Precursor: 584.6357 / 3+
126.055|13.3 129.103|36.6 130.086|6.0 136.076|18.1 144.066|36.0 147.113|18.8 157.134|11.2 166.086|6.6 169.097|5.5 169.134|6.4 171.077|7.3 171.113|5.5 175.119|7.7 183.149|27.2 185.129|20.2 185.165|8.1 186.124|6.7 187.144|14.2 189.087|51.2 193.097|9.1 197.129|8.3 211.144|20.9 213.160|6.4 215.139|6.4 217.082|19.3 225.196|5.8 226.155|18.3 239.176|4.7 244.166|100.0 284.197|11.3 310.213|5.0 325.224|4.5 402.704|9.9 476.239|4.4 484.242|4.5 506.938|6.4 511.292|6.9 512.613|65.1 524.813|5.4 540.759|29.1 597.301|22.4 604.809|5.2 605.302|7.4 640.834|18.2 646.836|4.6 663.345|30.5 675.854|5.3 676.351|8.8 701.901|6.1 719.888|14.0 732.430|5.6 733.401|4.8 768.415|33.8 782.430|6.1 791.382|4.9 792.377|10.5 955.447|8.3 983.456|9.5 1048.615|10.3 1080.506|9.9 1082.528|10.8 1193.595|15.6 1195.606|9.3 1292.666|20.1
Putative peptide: DTPLVQNHDFELVPK [0.90]
Theoretical neutral mass: 1750.8890 Da; Bond coverage: 6 of 14; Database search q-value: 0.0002; Observed mass: 1750.885 Da; Order not shown by the fragments: D1-T2, V5-D9, F10-V13
Annotated peaks:
- y1, 147.113
- y2, 244.166
- y6, 732.430
- y11(2+), 663.345
- y12(2+), 719.888
- y13(2+), 768.415
- y13(3+), 512.613
- b2, 217.082
- y1-H2O, 129.103
- y1-NH3, 130.086
- y2-H2O, 226.155
- y3-H2O, 325.224
- y10-H2O(2+), 604.809
- y10-NH3(2+), 605.302
- a2, 189.087
- int. PLV, 310.213

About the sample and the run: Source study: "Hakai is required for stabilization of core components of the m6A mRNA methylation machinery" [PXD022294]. Sample from Drosophila melanogaster. Experimental condition: strain: S2R+; material: cells; genotype: control knockdown (lacZ dsRNA). Peptides were produced with trypsin as the protease. Peptides were fragmented with HCD and the spectra were recorded on Q Exactive Plus.